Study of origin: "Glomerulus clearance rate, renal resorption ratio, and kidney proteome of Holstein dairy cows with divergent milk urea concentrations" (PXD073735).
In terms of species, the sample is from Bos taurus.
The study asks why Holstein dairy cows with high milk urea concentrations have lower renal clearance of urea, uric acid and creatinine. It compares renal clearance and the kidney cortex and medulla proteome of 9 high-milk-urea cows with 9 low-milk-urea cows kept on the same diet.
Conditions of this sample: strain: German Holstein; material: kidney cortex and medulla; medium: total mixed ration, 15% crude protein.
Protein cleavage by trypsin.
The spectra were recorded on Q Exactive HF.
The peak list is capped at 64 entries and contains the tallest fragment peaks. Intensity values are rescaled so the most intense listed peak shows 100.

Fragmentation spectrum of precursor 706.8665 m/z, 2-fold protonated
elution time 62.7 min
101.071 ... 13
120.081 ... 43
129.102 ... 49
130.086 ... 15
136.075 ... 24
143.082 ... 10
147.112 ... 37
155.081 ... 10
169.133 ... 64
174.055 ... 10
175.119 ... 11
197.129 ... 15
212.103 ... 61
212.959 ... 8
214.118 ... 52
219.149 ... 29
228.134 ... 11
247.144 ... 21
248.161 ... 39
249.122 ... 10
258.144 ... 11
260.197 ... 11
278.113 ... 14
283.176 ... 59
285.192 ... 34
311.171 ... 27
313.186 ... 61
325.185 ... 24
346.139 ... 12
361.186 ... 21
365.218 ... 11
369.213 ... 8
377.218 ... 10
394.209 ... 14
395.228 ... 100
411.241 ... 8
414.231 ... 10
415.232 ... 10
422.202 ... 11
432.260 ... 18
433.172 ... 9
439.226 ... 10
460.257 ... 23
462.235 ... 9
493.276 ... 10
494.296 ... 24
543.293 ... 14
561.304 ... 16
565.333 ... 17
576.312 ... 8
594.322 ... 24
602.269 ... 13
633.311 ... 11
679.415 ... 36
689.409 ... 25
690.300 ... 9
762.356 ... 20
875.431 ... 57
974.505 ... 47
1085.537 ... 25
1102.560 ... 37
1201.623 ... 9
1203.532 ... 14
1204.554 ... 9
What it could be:
- GGPVQVLEDQ[Deamidated]ELK (confidence 95%)
Modified residues: deamidation on Q10
Molecular formula: C61H101N15O23
Calculated monoisotopic mass: 1411.7195 Da
Mass error: -0.7 ppm
Cleavages seen: 8 of 12
Protein: Methanethiol oxidase (SELENBP1, Q2KJ32)
Position in protein: 358-370
Taxon: Bos taurus
Neutral mass: 1411.718 Da
Residues whose order the peaks leave open: G1-P3, D9-E11
Peak annotations:
212.103  b3+
283.176  a4+
875.431  y7+
129.102  y1-H2O+
974.505  y8+
147.112  y1+
1102.560  y9+
311.171  b4+
1085.537  y9-NH3+
325.185  int(PVQ)
762.356  y6+
130.086  y1-NH3+
101.071  imm Q
633.311  y5+
260.197  y2+
422.202  b5-NH3+
439.226  b5+
1201.623  y10+